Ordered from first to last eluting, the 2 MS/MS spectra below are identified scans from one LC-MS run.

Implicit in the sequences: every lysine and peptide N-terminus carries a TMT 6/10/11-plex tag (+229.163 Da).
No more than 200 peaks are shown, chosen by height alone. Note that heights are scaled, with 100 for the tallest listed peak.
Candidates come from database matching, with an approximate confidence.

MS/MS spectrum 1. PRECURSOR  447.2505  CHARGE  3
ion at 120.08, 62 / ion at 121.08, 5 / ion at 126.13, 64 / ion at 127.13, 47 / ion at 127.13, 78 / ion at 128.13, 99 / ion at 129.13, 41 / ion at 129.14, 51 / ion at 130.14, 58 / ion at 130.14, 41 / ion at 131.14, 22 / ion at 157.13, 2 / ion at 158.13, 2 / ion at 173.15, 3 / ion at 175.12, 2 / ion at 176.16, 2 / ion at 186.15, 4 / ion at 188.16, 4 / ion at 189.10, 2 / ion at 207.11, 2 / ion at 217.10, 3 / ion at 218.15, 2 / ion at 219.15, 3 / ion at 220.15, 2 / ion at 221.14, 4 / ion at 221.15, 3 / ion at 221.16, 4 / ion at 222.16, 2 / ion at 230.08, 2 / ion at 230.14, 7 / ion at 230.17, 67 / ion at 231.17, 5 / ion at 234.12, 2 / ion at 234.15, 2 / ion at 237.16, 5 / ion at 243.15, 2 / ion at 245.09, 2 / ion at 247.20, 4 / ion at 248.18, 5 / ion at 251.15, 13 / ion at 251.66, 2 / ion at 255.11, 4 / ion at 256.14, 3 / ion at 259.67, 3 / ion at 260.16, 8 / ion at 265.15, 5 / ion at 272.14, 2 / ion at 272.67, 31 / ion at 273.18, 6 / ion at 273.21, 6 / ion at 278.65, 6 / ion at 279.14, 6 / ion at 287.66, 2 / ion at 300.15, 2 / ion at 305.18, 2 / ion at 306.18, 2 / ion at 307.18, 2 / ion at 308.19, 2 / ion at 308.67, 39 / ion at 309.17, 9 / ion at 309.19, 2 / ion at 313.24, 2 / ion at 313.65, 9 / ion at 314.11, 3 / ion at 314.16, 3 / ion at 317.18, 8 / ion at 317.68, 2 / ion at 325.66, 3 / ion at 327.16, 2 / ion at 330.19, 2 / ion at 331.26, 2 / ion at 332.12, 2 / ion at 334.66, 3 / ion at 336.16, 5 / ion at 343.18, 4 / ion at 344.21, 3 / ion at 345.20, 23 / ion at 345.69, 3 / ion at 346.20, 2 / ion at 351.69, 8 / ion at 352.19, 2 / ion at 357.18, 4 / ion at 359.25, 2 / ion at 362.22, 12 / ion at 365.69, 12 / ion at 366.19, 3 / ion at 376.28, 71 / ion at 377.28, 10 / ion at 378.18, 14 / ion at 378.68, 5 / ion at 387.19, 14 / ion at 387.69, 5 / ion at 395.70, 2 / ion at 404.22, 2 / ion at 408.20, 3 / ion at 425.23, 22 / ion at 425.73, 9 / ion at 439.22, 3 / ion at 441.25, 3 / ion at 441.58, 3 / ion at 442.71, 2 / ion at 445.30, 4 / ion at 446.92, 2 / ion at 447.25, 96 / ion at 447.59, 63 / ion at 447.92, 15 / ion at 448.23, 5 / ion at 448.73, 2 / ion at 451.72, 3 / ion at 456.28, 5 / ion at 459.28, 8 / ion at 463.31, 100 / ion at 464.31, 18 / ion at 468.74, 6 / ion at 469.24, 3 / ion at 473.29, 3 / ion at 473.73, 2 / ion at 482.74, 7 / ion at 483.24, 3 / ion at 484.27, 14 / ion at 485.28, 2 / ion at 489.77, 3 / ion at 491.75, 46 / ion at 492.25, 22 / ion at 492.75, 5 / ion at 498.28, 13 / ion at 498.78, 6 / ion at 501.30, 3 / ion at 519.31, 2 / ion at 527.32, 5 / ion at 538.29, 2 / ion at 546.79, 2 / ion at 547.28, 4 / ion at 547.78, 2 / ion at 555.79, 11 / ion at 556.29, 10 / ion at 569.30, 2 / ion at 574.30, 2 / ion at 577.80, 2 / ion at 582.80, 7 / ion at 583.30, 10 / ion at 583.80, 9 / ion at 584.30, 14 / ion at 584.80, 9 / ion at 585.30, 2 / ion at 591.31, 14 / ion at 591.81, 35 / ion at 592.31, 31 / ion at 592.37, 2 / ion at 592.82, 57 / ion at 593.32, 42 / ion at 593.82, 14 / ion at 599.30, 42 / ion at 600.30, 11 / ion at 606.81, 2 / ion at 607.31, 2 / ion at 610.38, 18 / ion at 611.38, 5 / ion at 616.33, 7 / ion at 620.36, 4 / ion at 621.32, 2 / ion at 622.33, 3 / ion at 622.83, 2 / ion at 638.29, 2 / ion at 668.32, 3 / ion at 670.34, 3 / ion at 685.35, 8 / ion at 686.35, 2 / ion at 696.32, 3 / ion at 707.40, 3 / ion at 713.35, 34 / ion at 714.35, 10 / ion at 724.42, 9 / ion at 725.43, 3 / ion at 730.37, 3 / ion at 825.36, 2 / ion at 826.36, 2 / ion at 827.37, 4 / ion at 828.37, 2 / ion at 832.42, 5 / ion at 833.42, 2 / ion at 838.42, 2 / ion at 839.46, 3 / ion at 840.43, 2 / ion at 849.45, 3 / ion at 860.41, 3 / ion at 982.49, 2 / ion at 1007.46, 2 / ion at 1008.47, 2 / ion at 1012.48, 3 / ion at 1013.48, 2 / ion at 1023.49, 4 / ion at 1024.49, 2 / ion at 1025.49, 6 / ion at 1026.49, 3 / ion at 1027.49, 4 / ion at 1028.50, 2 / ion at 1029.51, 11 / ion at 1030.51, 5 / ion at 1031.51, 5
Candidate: DRDNFSK (0.99)
PTMs: only the fixed ones
Mass error: -0.1 ppm
Explained peaks:
  376.28 y1
  463.31 y2
  610.38 y3
  724.42 y4
  839.46 y5
  498.28 y6++
  345.20 b1
  501.30 b2
  251.15 b2++
  616.33 b3
  308.67 b3++
  730.37 b4
  365.69 b4++
  439.22 b5++
  482.74 b6++
  359.25 y1-NH3
  445.30 y2-H2O
  592.37 y3-H2O
  707.40 y4-NH3
  489.77 y6-NH3++
  484.27 b2-NH3
  599.30 b3-NH3
  300.15 b3-NH3++
  713.35 b4-NH3
  357.18 b4-NH3++
  860.41 b5-NH3
  473.73 b6-H2O++
  441.25 prec-H2O+++
  441.58 prec-NH3+++
  447.25 prec+++
  230.08 internal DN
  272.14 internal RD
  120.08 imm F
  230.17 whole tag
  126.13 tag reporter
  127.13 tag reporter
  127.13 tag reporter
  128.13 tag reporter
  129.13 tag reporter
  129.14 tag reporter
  130.14 tag reporter
  130.14 tag reporter
  131.14 tag reporter
  121.08 imm F isotope
  231.17 whole tag isotope
  251.66 b2++ isotope
  309.17 b3++ isotope
  346.20 b1 isotope
  366.19 b4++ isotope
  377.28 y1 isotope
  447.59 prec+++ isotope
  447.92 prec+++ 2nd isotope
  464.31 y2 isotope
  483.24 b6++ isotope
  485.28 b2-NH3 isotope
  498.78 y6++ isotope
  600.30 b3-NH3 isotope
  611.38 y3 isotope
  714.35 b4-NH3 isotope
  725.43 y4 isotope

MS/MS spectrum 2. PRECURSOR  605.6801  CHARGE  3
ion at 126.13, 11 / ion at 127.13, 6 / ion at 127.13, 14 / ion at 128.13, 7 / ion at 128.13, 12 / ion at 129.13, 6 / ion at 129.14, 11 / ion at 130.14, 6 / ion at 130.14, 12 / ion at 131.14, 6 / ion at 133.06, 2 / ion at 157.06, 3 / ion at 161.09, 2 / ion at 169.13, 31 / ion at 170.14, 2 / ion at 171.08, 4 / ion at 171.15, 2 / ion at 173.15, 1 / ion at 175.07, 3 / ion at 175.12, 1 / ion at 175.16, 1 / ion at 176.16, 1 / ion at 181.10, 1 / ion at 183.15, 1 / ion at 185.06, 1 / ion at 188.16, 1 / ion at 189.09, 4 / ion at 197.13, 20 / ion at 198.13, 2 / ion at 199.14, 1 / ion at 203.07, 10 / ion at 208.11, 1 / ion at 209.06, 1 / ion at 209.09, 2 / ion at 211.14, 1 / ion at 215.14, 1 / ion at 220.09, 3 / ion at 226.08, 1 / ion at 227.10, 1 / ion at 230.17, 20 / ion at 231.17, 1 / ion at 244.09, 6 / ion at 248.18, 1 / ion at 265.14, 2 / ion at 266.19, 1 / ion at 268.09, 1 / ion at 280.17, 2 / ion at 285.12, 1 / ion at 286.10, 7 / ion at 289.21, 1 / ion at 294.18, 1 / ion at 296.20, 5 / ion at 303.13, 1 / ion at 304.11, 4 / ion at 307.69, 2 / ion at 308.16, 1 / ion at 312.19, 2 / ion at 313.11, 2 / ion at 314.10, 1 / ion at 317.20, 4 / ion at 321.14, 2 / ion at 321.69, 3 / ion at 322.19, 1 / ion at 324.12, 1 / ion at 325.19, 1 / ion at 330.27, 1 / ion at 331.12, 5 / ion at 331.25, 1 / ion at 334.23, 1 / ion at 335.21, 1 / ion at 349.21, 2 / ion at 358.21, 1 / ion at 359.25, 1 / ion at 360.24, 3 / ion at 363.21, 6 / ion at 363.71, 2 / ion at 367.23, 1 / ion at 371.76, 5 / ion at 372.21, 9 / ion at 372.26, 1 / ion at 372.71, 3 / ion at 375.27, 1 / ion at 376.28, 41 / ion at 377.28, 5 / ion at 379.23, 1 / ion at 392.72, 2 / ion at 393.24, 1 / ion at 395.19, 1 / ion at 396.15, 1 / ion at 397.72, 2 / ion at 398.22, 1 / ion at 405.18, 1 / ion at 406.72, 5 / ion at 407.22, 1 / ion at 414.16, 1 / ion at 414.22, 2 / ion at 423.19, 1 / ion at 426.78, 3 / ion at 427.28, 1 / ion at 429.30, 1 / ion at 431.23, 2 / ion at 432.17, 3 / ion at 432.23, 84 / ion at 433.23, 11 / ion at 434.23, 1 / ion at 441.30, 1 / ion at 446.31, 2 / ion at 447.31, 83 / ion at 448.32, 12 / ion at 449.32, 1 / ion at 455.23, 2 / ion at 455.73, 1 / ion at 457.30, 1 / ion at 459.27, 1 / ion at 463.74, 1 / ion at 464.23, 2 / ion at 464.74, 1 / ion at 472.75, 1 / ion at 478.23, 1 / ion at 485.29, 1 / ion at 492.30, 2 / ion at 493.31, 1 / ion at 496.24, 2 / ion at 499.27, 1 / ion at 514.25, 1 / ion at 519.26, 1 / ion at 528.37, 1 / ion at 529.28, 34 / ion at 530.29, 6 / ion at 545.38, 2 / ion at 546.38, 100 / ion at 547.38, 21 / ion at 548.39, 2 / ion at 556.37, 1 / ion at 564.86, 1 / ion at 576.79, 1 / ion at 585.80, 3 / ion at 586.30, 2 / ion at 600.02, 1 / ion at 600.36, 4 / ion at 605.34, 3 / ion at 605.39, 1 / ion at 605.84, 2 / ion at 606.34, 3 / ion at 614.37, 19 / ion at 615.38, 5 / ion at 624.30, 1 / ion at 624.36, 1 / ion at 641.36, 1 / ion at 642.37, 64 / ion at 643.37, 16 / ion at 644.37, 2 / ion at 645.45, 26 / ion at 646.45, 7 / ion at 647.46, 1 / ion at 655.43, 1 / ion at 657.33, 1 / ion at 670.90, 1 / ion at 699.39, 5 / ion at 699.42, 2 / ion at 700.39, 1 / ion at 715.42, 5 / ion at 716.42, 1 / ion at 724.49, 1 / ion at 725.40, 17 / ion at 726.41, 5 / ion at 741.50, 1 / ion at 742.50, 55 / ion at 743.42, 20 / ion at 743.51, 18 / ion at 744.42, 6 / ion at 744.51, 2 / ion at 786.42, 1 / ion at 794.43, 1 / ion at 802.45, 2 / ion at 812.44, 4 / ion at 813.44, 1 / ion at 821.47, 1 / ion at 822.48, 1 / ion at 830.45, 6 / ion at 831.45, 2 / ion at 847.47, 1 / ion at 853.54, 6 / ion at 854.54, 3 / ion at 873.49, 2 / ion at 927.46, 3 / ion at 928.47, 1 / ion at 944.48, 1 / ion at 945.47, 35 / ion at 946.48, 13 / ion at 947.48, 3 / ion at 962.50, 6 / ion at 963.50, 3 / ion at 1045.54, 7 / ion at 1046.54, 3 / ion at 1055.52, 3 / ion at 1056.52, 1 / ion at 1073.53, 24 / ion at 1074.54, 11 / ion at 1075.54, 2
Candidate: SDPLTSDQPVVAK (0.99)
PTMs: only the fixed ones
Mass error: -0.4 ppm
Explained peaks:
  376.28 y1
  447.31 y2
  546.38 y3
  645.45 y4
  742.50 y5
  371.76 y5++
  317.20 b1
  432.23 b2
  529.28 b3
  642.37 b4
  743.42 b5
  830.45 b6
  945.47 b7
  1073.53 b8
  359.25 y1-NH3
  429.30 y2-H2O
  528.37 y3-H2O
  853.54 y6-NH3
  414.22 b2-H2O
  624.36 b4-H2O
  725.40 b5-H2O
  812.44 b6-H2O
  927.46 b7-H2O
  1055.52 b8-H2O
  289.21 a1
  614.37 a4
  715.42 a5
  802.45 a6
  1045.54 a8
  161.09 internal TS-CO
  169.13 internal PV-CO
  171.08 internal TS-H2O
  171.15 internal VV-CO
  175.07 internal SD-CO
  183.15 internal PL-CO
  185.06 internal SD-H2O
  189.09 internal TS
  197.13 internal PV
  199.14 internal VV
  203.07 internal SD
  211.14 internal PL
  215.14 internal LT
  244.09 internal DQ
  286.10 internal TSD-H2O
  294.18 internal PLT-H2O
  296.20 internal PVV
  304.11 internal TSD
  312.19 internal PLT
  313.11 internal SDQ-H2O
  325.19 internal QPV
  331.12 internal SDQ
  367.23 internal PVVA
  432.17 internal TSDQ
  514.25 internal PLTSD
  230.17 whole tag
  126.13 tag reporter
  127.13 tag reporter
  127.13 tag reporter
  128.13 tag reporter
  128.13 tag reporter
  129.13 tag reporter
  129.14 tag reporter
  130.14 tag reporter
  130.14 tag reporter
  131.14 tag reporter
  170.14 internal PV-CO isotope
  198.13 internal PV isotope
  231.17 whole tag isotope
  372.26 y5++ isotope
  377.28 y1 isotope
  433.23 b2 isotope
  434.23 b2 2nd isotope
  448.32 y2 isotope
  449.32 y2 2nd isotope
  530.29 b3 isotope
  547.38 y3 isotope
  548.39 y3 2nd isotope
  615.38 a4 isotope
  643.37 b4 isotope
  644.37 b4 2nd isotope
  646.45 y4 isotope
  647.46 y4 2nd isotope
  716.42 a5 isotope
  726.41 b5-H2O isotope
  743.51 y5 isotope
  744.42 b5 isotope
  744.51 y5 2nd isotope
  813.44 b6-H2O isotope
  831.45 b6 isotope
  854.54 y6-NH3 isotope
  928.47 b7-H2O isotope
  946.48 b7 isotope
  947.48 b7 2nd isotope
  1046.54 a8 isotope
  1056.52 b8-H2O isotope
  1074.54 b8 isotope
  1075.54 b8 2nd isotope

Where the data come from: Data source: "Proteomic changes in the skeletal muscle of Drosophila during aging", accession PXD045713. Sample origin: Drosophila melanogaster. Sample details: run type: fraction series; strain: w1118; material: thorax (skeletal muscle), male; mixed conditions: age 1 week and 8 weeks; fraction: 10. Protease: trypsin. Instrument: Orbitrap Fusion; fragmentation: HCD.